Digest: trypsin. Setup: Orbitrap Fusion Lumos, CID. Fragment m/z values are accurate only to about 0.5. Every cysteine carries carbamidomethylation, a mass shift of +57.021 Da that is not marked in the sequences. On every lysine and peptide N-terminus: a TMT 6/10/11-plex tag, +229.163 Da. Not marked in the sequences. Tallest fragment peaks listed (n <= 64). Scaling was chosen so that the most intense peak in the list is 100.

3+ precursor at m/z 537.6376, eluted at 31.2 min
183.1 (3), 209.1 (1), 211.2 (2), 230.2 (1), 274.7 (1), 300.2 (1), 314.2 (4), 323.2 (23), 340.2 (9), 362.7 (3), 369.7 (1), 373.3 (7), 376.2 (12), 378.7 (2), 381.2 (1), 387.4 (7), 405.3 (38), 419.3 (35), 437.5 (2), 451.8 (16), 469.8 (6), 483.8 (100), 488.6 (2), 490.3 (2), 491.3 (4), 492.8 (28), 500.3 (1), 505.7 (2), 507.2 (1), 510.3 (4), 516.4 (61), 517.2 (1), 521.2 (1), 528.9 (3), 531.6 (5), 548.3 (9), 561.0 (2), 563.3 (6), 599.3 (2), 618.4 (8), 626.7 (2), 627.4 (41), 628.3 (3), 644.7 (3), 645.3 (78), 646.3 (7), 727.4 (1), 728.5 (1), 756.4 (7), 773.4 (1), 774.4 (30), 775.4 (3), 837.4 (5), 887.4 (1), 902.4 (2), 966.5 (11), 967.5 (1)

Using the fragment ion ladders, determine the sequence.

The precursor, m/z 537.6376 with charge state 3+, has neutral mass 1609.891 Da.

y ions: C-terminus first, starting mass water plus a proton (19.018):
y1 376.2: +357.2 = K(+229.16)
y2 491.3: +115.1 = D
y3 548.3: +57.0 = G
y4 645.3: +97.0 = P
y5 774.4: +129.1 = E
Delta mass, final y ion to intact peptide (MH+): 836.5 = unidentified residues

b-ion ladder, read starting at the N-terminus, from a single proton (1.007):
b2 490.3: +489.3 = a gap consistent with E + M, or F + L/I, or L/I + M(+15.99), or P + Y, after taking off the terminal +229.16
b3 627.4: +137.1 = H
b5 837.4: +210.0 = a gap consistent with L/I + P
b6 966.5: +129.1 = E

Reading, N- to C-terminus: [489.3 Da]H[210.0 Da]EPGDK (unresolved stretches are given as masses).

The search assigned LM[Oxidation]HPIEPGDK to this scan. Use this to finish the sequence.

489.3 = [TMT6plex]-LM[Oxidation] (calculated 489.282)
210.0 = PI (calculated 210.137)
Peptide mass: 1609.890 Da (calculated).

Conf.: almost certain
Assigned peaks:
ion	m/z
y1	376.2
y2	491.3
y3	548.3
y4	645.3
y4²⁺	323.2
y5	774.4
y7²⁺	492.8
b2	490.3
b3	627.4
b4²⁺	362.7
b5	837.4
b5²⁺	419.3
b6	966.5
b6²⁺	483.8
b9²⁺	618.4
y5-H2O	756.4
a3	599.3
y4+i	646.3
y5+i	775.4
b6+i	967.5